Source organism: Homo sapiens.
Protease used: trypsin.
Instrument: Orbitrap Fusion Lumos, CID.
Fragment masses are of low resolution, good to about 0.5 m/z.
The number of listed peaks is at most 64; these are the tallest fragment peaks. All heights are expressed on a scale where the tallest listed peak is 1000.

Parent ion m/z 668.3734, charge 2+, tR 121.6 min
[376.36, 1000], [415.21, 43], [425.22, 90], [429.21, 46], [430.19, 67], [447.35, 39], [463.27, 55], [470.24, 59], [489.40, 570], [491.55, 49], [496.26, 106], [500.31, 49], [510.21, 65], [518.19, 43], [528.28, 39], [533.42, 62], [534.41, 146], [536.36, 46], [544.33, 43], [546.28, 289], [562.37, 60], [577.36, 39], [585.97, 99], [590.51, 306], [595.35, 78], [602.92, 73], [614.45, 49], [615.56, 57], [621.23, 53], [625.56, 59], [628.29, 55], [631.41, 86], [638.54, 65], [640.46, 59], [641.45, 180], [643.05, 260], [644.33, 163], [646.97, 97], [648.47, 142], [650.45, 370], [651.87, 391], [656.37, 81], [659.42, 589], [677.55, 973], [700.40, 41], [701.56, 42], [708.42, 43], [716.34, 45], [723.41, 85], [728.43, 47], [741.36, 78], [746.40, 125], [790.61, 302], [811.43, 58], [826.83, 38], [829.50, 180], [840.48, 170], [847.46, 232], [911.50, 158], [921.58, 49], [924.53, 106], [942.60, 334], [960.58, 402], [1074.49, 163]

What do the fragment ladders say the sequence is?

The neutral mass calculated from the precursor m/z 668.3734 and charge 2+ is 1334.732 Da.

y series | from C-terminus | start H2O + H+ (19.018):
y1 376.36: +357.34 = K(+229.16)
y2 489.40: +113.04 = L/I
y3 590.51: +101.11 = T
y4 677.55: +87.04 = S
y5 790.61: +113.06 = L/I
y6 921.58: +130.97 = M
Gap from the last y ion to MH+: 414.16 = a gap, perhaps G + K(+229.16)

b ladder, read from the N-terminal end, beginning with a proton (1.007):
b ion 415.21: +414.20 = a gap, perhaps G + K(+229.16)
b ion 546.28: +131.07 = M
b ion 746.40: +200.12 = a gap, perhaps A + E, or L/I + S, or T + V
b ion 847.46: +101.06 = T
b ion 960.58: +113.12 = L/I
Difference between MH+ less water and the last b ion: 357.15 = K(+229.16)

Partial sequence: (414.20 Da)MLSTLK(tmt). L is written for L/I.

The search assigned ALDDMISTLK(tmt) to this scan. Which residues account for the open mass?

ALDD weighs 414.175, for the gap of 414.20.
The whole peptide comes to 1334.732 Da, against 1334.732 measured.

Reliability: 99%
Marked peaks:
376.36 y1
415.21 b4
489.40 y2
528.28 b5-H2O
546.28 b5
590.51 y3
631.41 a6
641.45 b6-H2O
677.55 y4
728.43 b7-H2O
746.40 b7
790.61 y5
829.50 b8-H2O
847.46 b8
921.58 y6
942.60 b9-H2O
960.58 b9